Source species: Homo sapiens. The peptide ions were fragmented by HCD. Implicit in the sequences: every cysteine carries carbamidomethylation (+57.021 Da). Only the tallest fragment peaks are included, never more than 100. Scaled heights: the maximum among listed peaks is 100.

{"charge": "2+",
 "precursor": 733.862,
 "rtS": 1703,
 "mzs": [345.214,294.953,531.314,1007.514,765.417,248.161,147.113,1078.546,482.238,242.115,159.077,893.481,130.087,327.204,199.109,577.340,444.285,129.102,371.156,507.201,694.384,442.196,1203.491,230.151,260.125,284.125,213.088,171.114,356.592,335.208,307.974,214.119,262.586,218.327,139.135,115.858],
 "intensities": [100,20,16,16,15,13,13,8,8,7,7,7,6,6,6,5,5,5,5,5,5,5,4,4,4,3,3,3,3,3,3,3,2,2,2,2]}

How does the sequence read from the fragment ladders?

At charge 2+, a precursor m/z of 733.862 gives a neutral mass of 1465.709 Da.

We read the y series from the C-terminus, starting from water plus a proton (19.018):
y1 147.113: +128.095 = K
y2 248.161: +101.048 = T
y3 345.214: +97.053 = P
y4 444.285: +99.071 = V
y5 531.314: +87.029 = S
y6 694.384: +163.070 = Y
y7 765.417: +71.033 = A
y8 893.481: +128.064 = Q
y9 1007.514: +114.033 = N
y10 1078.546: +71.032 = A
Spacing between the final y ion and MH+: 388.17 = a stretch that the mass alone does not identify

Beginning at a proton (1.007), read the b ions from the N-terminus:
b2 159.077: +158.070 = possibly A + S, or G + T
b3 260.125: +101.048 = T

Joining the ladders at b 260.125 and y 1078.546: 129.05 = E

Reading, N- to C-terminus: <gap 158.070>TEANQAYSVPTK (unresolved stretches are given as masses).

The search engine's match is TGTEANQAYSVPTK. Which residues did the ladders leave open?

TG accounts for the 158.070 gap (calc. 158.069).
The peptide's calculated mass is 1465.705 Da.

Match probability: 99%
Peak annotations:
m/z 147.113: y1
m/z 248.161: y2
m/z 345.214: y3
m/z 444.285: y4
m/z 531.314: y5
m/z 694.384: y6
m/z 765.417: y7
m/z 893.481: y8
m/z 1007.514: y9
m/z 1078.546: y10
m/z 159.077: b2
m/z 260.125: b3
m/z 129.102: y1-H2O
m/z 130.087: y1-NH3
m/z 230.151: y2-H2O
m/z 327.204: y3-H2O
m/z 242.115: b3-H2O
m/z 371.156: b4-H2O
m/z 442.196: b5-H2O
m/z 171.114: int PT-CO
m/z 199.109: int PT